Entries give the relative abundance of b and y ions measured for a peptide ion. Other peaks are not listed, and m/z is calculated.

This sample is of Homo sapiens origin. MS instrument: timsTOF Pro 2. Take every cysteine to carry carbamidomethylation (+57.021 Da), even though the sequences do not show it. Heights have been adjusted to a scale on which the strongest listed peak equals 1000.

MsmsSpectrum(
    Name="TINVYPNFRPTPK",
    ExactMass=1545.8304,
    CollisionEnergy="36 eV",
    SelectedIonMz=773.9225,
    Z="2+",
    mass=[215.139,329.182,428.250,442.266,591.314,598.367,688.366,745.436,802.409,859.478,956.531,1105.579,1119.595,1218.663,1303.679,1332.706],
    height=[203,839,475,627,763,525,347,347,288,525,1000,220,652,85,525,331],
    annotation=["b2","b3","b4","y4","b5","y5","b6","y6","b7","y7","y8","b9","y9","y10","b11","y11"]
)

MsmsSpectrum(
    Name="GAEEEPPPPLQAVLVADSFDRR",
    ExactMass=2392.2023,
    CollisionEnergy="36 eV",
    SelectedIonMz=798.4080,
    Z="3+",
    mass=[258.108,331.220,387.151,516.194,539.786,589.320,593.315,613.246,680.347,710.299,793.936,795.374,807.352,842.462,890.989,939.515,965.480,1004.037,1068.558,1177.632],
    height=[217,170,98,349,166,112,72,168,27,54,110,148,22,192,400,1000,85,98,96,51],
    annotation=["b3","y2","b4","b5","y9^2","y10^2","y4","b6","y5","b7","y14^2","y6","b8","y15^2","y16^2","y17^2","y8","y18^2","y19^2","y10"]
)

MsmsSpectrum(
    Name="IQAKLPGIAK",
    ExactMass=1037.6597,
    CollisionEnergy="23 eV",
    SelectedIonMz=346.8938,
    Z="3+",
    mass=[218.150,313.187,331.234,363.747,388.255,441.282,463.295,485.308,554.366,598.392,651.419,708.440,726.487,797.524],
    height=[456,387,137,525,700,419,175,1000,137,481,131,194,1000,425],
    annotation=["y2","b3","y3","y7^2","y4","b4","y9^2","y5","b5","y6","b6","b7","y7","y8"]
)

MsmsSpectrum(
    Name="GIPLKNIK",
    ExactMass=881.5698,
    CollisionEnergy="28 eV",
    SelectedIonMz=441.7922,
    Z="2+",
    mass=[268.166,374.240,502.335,615.419,623.388,712.472],
    height=[45,120,222,544,86,1000],
    annotation=["b3","y3","y4","y5","b6","y6"]
)

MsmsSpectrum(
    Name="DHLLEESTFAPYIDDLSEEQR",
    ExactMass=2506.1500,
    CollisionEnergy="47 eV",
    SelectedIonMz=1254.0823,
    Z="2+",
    mass=[303.178,479.261,608.304,648.295,737.346,824.378,925.426,1143.532,1435.670],
    height=[145,565,753,826,725,522,1000,580,188],
    annotation=["y2","b4","b5","y5","b6","b7","b8","b10","y12"]
)

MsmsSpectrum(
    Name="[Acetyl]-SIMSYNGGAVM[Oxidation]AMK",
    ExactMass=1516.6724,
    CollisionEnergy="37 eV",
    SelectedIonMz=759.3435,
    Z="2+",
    mass=[243.134,278.153,349.190,374.174,461.206,496.226,595.294,624.270,666.331,723.353,738.313,780.374,795.334,852.356,894.417,923.393,1057.480,1144.513,1240.534,1275.553],
    height=[307,391,240,531,503,520,391,302,134,73,134,1000,346,268,687,61,452,475,246,117],
    annotation=["b2","y2","y3","b3","b4","y4","y5","b5","y6","y7","b6","y8","b7","b8","y9","b9","y10","y11","b12","y12"]
)

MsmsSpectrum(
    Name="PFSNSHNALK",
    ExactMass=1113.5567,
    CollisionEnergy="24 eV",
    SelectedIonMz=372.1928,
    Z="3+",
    mass=[245.128,260.197,291.672,331.234,332.160,335.188,335.651,392.209,392.672,428.191,435.725,445.277,446.203,484.733,509.259,533.235,582.336,669.368,670.294,783.411,784.337,855.374,870.443],
    height=[243,271,175,302,136,235,177,167,687,617,675,751,138,107,506,261,551,897,183,629,134,220,1000],
    annotation=["b2","y2","y5^2","y3","b3","y6^2","b6^2","y7^2","b7^2","b8^2","y8^2","y4","b4","b9^2","y9^2","b5","y5","y6","b6","y7","b7","b8","y8"]
)

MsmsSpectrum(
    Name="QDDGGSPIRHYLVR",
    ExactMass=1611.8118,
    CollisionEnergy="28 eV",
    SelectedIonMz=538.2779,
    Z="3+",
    mass=[275.671,387.271,422.251,478.793,527.319,550.335,570.835,599.346,627.857,670.323,685.370,687.394,742.884],
    height=[526,227,469,392,732,361,387,675,1000,345,691,567,1000],
    annotation=["y4^2","y3","y6^2","y7^2","y8^2","y4","y9^2","y10^2","y11^2","b12^2","y12^2","y5","y13^2"]
)

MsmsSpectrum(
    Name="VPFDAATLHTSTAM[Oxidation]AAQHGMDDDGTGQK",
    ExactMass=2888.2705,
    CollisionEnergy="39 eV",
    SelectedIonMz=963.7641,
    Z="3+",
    mass=[459.224,580.735,601.298,605.289,680.283,702.346,720.316,765.867,789.320,933.944,952.489,966.383,1037.931,1053.536,1094.473,1144.997,1160.464,1273.548,1347.082],
    height=[346,704,444,568,679,383,679,309,852,926,309,790,556,395,432,296,605,321,1000],
    annotation=["b4","y11^2","b6","y6","y13^2","b7","y7","b15^2","y15^2","b18^2","b9","y9","y20^2","b10","y21^2","y22^2","y11","y25^2","y26^2"]
)

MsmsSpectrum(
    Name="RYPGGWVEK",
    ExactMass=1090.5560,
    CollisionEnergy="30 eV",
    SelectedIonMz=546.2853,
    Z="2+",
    mass=[276.155,375.224,417.224,474.246,531.267,561.303,675.346,717.347,772.399,816.415,935.462,945.458],
    height=[821,979,495,347,895,389,895,1000,589,379,432,105],
    annotation=["y2","y3","b3","b4","b5","y4","y6","b6","y7","b7","y8","b8"]
)

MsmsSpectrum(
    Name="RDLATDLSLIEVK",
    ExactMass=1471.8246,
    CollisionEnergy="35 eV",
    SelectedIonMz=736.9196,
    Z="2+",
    mass=[246.181,272.135,375.224,488.308,557.304,672.331,688.424,785.415,801.508,872.447,916.535,985.531,1098.615,1227.658,1326.726],
    height=[800,1000,387,562,450,862,800,488,925,638,275,462,538,425,387],
    annotation=["y2","b2","y3","y4","b5","b6","y6","b7","y7","b8","y8","b9","b10","b11","b12"]
)